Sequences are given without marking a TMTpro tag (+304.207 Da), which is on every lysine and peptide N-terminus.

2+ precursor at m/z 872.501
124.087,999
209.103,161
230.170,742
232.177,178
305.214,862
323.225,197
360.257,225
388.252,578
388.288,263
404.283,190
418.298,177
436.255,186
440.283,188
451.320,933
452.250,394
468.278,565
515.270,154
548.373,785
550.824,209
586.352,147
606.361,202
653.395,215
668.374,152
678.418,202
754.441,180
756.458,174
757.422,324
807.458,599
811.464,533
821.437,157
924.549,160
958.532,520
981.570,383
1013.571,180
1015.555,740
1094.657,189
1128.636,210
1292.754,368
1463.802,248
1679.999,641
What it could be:
- M[Oxidation]PTLGLGTW[Oxidation]K: 90%
Calculated mass: 1742.9886 Da
Intensity explained: 31%
Protein's organism: Mus musculus
Neutral mass: 1742.987 Da
Order not shown by the fragments: P2-T3
Peaks accounted for: tag ion (305.21); y1 (451.32); b1 (452.25); b3-64 (586.35); y2 (653.40); y3 (754.44); b5-64 (756.46); y4 (811.46); y5 (924.55); y6 (981.57); y7 (1094.66); y9 (1292.75)

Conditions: This sample is of Mus musculus origin. Sample details: strain: C57BL/6J; genotype: wild type; mixed in run: ages 6, 15, 24 and 30 months. The protease here was trypsin. MS used: Orbitrap Fusion Lumos.